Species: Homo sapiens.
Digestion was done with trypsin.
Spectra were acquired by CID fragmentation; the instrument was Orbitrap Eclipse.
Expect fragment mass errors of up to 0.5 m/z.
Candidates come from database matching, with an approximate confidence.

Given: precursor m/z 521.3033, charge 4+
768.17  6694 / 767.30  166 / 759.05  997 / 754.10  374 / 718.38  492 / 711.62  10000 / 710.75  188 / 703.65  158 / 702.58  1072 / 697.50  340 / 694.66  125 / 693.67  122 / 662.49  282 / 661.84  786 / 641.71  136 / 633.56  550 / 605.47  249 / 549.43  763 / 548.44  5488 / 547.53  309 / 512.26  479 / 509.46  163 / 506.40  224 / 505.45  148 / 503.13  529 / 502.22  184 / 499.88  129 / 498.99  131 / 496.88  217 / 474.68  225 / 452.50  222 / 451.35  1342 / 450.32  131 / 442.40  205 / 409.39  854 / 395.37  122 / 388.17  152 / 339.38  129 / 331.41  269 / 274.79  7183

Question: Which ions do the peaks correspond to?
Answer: {"711.62": "b11++", "274.79": "y2++", "768.17": "b12++", "548.44": "y2", "451.35": "y1", "702.58": "b11-H2O++", "759.05": "b12-H2O++", "409.39": "b5++", "661.84": "b10++", "549.43": "y2 isotope", "633.56": "y9++", "718.38": "b4", "331.41": "y3++", "605.47": "b3", "452.50": "y1 isotope"}

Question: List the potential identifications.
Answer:
#1 DGK(tmtpro)LVSESSDVLPK(tmtpro) | 99%

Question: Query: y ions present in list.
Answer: y1, y2, y3 and y9.